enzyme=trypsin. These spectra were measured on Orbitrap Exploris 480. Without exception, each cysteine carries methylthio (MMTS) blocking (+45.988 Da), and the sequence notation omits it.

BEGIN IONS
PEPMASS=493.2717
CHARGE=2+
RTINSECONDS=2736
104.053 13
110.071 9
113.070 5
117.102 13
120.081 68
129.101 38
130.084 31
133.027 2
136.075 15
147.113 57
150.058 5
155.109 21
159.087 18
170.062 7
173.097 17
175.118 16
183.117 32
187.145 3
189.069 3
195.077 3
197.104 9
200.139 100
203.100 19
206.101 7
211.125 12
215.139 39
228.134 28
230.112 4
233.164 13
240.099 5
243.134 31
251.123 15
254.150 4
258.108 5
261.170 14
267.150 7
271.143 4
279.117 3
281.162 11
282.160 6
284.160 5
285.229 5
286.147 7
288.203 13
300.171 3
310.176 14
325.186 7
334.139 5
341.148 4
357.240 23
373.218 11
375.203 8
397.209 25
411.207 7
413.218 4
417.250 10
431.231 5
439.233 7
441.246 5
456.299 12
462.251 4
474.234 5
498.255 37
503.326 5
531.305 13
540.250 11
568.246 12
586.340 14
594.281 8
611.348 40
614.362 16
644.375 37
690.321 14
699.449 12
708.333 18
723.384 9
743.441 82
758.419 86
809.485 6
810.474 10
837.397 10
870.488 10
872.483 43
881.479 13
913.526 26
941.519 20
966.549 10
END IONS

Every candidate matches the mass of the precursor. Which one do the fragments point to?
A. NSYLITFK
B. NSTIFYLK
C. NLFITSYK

Answer: C
Matched b and y ions per candidate: 1 for A, 1 for B and 8 for C.

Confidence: secure
Fragment assignments: y1+ (147.11) | y2+ (310.18) | y3+ (397.21) | y4+ (498.26) | y5+ (611.35) | y6+ (758.42) | b2+ (228.13) | b3+ (375.20) | y1-NH3+ (130.08) | a2+ (200.14) | imm. F (120.08) | imm. Y (136.08)